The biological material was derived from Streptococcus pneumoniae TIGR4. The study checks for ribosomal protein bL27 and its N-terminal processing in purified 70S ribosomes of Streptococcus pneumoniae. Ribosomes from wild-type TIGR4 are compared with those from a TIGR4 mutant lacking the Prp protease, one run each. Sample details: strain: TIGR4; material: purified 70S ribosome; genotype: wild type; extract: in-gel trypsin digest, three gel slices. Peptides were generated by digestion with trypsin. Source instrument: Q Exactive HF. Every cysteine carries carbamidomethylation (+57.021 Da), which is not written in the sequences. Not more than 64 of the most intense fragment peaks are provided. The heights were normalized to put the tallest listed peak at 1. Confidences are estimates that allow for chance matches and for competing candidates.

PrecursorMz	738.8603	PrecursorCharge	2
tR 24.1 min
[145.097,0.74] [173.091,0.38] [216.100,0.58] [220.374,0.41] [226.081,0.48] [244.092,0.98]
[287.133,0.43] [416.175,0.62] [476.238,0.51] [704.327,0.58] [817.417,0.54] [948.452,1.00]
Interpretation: TANEIMLNNSQNK (firm)
PTMs: none | Chemical formula: C59H101N19O23S | Precursor mass error: +1.5 ppm | Explained intensity: 86% | Cleavages seen: 7 of 12 | Protein match: Acyltransferase 3 domain-containing protein (SP_2057, A0A0H2URY7) | Residues: 466-478 | Neutral mass: 1475.706 Da | Order not shown by the fragments: T1-A2, S10-K13
Matched peaks: {"145.097": "a2", "173.091": "b2", "226.081": "int. NE-H2O", "244.092": "int. NE", "287.133": "b3", "416.175": "b4", "476.238": "y4", "704.327": "y6", "817.417": "y7", "948.452": "y8"}